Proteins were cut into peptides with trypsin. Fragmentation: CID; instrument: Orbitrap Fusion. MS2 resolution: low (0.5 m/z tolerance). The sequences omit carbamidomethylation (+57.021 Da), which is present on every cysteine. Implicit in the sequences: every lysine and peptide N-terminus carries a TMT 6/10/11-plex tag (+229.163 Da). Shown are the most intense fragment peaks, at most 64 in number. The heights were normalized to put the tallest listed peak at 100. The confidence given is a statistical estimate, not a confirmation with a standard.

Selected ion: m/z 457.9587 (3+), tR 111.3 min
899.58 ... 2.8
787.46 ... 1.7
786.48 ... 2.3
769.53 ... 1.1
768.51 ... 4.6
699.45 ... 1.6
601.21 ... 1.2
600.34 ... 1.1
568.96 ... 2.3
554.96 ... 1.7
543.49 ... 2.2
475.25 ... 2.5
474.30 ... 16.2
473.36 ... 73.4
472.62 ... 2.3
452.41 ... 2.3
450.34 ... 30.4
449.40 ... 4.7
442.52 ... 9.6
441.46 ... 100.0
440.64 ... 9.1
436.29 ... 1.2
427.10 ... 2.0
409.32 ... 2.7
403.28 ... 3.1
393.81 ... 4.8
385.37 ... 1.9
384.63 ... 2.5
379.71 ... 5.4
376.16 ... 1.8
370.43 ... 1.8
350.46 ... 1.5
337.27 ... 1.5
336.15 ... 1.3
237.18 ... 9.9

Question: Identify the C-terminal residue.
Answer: Lysine, i.e. K.

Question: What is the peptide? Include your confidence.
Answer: GDVVVSLPK - 90%

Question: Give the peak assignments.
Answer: 237.18 is y2²⁺ | 393.81 is b6²⁺ | 441.46 is b7-H2O²⁺ | 450.34 is b7²⁺ | 473.36 is y2 | 474.30 is y2 M+1 | 543.49 is y8²⁺ | 600.34 is b4 | 699.45 is b5 | 768.51 is b6-H2O | 769.53 is b6-H2O M+1 | 786.48 is b6 | 899.58 is b7